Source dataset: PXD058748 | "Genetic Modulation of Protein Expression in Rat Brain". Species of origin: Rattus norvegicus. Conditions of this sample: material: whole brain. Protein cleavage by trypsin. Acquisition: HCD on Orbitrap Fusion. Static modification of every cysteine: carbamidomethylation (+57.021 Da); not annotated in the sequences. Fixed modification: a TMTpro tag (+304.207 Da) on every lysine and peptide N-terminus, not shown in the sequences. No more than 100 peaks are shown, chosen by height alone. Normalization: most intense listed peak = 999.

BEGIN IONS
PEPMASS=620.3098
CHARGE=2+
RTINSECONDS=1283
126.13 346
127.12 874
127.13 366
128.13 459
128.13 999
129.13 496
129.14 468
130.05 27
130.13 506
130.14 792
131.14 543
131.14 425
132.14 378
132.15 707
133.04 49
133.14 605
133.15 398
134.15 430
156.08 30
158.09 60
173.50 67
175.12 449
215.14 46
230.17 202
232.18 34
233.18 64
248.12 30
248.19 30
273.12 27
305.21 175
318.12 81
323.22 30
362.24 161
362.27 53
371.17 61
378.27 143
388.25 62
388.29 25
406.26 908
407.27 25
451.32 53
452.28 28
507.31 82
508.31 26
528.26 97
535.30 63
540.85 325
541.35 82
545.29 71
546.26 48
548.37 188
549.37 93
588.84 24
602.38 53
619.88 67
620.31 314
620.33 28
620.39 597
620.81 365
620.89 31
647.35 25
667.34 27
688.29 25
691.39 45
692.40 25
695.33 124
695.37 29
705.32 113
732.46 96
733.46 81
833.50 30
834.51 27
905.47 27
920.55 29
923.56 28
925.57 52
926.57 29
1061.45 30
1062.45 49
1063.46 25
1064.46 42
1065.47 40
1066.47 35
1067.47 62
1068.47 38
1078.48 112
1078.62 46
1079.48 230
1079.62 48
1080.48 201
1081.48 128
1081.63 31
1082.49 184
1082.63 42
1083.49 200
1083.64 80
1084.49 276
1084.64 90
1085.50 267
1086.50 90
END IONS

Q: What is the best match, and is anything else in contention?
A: TECPLCR (probable)

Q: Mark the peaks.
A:
175.12 → y1
545.29 → y4
705.32 → y5
406.26 → b1
535.30 → b2
695.33 → b3
905.47 → b5
158.09 → y1-NH3
318.12 → y2-NH3
528.26 → y4-NH3
688.29 → y5-NH3
378.27 → a1
507.31 → a2
667.34 → a3
620.31 → precursor++
371.17 → int. CPL
133.04 → imm. C(cam)
305.21 → tag ion
126.13 → reporter ion
127.12 → reporter ion
127.13 → reporter ion
128.13 → reporter ion
128.13 → reporter ion
129.13 → reporter ion
129.14 → reporter ion
130.13 → reporter ion
130.14 → reporter ion
131.14 → reporter ion
131.14 → reporter ion
132.14 → reporter ion
132.15 → reporter ion
133.14 → reporter ion
133.15 → reporter ion
134.15 → reporter ion
407.27 → b1 M+1
508.31 → a2 M+1
620.81 → precursor++ M+1

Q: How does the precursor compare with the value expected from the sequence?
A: The mass error is -1.8 ppm, as the calculated m/z is 620.3109.

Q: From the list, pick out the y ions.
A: y1, y4 and y5.

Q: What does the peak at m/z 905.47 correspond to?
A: m/z 905.47 is labelled b5, which refers to the first 5 residues (TECPL), charge 1+.

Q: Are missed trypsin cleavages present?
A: Zero.